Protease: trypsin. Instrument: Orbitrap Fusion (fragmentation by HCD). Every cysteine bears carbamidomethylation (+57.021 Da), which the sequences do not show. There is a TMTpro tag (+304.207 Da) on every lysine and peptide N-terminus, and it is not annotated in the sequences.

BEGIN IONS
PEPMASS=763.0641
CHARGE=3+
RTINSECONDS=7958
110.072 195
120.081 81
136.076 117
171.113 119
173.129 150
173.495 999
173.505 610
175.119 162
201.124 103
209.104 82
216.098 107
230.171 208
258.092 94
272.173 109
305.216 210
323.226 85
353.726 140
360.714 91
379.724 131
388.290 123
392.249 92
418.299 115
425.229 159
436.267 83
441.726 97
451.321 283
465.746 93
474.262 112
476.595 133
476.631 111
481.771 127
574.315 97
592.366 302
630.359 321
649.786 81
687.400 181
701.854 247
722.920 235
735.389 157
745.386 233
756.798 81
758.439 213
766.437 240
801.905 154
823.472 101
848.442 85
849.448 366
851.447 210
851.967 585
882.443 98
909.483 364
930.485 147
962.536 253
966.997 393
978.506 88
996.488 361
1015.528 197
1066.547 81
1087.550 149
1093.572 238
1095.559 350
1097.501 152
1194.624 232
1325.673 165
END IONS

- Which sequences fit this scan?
  LSSPCIMVVNHDASSIPR [near certain]

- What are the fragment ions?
  imm. H 110.07, y1 175.12, y2 272.17, tag ion 305.22, b1 418.30, y8(2+) 441.73, b3 592.37, y6 630.36, y7 745.39, b5 849.45, y8 882.44, b6 962.54, y9 996.49, b7 1093.57, y10 1095.56, y11 1194.62, y12 1325.67

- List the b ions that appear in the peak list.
  b1, b3, b5, b6 and b7.

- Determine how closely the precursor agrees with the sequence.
  The calculated value is m/z 763.0668, and the resulting error is -3.5 ppm.

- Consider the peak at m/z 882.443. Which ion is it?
  Ion: y8. m/z: 882.443. Corresponds to the last 8 residues (HDASSIPR), charge 1+.

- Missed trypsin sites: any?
  The peptide contains none.